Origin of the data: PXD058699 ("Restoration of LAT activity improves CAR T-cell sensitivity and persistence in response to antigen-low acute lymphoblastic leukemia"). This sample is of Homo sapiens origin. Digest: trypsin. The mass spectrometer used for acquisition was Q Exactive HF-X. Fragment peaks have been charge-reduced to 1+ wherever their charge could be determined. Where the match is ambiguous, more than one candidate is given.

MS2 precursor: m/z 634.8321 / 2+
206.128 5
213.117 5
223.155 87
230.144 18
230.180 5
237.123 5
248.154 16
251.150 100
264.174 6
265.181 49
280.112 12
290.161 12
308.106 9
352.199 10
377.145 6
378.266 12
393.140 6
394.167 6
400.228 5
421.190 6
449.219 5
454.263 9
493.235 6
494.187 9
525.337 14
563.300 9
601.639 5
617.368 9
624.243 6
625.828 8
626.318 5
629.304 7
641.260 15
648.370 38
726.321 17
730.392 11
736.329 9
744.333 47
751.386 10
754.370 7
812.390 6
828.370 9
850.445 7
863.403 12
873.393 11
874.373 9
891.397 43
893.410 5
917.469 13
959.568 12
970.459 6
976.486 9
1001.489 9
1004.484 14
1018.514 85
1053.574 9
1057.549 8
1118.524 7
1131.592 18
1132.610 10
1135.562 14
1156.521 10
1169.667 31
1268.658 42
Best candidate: HLTYNDFINK(+4)
Estimated probability: 0.99
Next best: none
Precursor error: -0.2 ppm | Share of listed intensity explained: 65% | Organism: Homo sapiens | Observed mass: 1267.650 Da
Peak assignments: a2 = 223.155, y2-NH3 = 248.154, b2 = 251.150, y2 = 265.181, b3 = 352.199, internal NDF = 377.145, y3 = 378.266, internal YND = 393.140, internal TYND = 494.187, y4 = 525.337, p-H2O²⁺ = 625.828, p-NH3²⁺ = 626.318, b5 = 629.304, b6-H2O = 726.321, b6 = 744.333, a7 = 863.403, b7-H2O = 873.393, b7-NH3 = 874.373, b7 = 891.397, y7 = 917.469, a8 = 976.486, y8-NH3 = 1001.489, b8 = 1004.484, y8 = 1018.514, b9 = 1118.524, y9 = 1131.592, p = 1268.658